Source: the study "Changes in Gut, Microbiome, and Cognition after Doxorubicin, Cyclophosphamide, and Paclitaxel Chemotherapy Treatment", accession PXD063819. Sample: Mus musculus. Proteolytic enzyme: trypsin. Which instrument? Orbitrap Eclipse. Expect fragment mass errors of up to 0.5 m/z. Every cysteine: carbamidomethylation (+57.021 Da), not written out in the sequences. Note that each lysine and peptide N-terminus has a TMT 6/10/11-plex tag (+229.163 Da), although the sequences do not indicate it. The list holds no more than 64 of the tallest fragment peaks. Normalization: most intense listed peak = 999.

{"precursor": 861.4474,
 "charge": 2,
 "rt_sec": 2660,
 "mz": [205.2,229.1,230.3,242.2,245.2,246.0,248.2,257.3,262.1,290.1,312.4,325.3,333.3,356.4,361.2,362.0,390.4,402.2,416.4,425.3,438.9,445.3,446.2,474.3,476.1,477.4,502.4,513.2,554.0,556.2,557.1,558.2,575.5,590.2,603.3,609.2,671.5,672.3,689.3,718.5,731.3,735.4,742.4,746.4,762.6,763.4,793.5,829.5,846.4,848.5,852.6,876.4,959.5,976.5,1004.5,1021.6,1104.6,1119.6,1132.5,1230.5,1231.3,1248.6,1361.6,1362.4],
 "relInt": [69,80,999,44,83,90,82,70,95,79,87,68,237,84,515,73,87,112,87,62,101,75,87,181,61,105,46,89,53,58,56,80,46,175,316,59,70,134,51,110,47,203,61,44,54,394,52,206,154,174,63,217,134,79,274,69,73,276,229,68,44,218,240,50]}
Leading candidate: MIECIQQLSQSR
Certainty: near certain, 99%
Molecular formula: C68[13C]4H125N20[15N]O23S2; Monoisotopic mass: 1720.8803 Da; Explained intensity: 58%; Cleavages seen: 10 of 11; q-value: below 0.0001; Species: Mus musculus
Peak assignments: 262.1 [y2], 390.4 [y3], 477.4 [y4], 590.2 [y5], 718.5 [y6], 846.4 [y7], 959.5 [y8], 1119.6 [y9], 1248.6 [y10], 1361.6 [y11], 361.2 [b1], 474.3 [b2], 603.3 [b3], 763.4 [b4], 876.4 [b5], 1004.5 [b6], 1132.5 [b7], 1230.5 [y10-18], 672.3 [y11-18^2], 333.3 [a1], 446.2 [a2], 735.4 [a4], 848.5 [a5], 976.5 [a6], 1104.6 [a7], 852.6 [parent-18^2], 1231.3 [y10-18 iso1]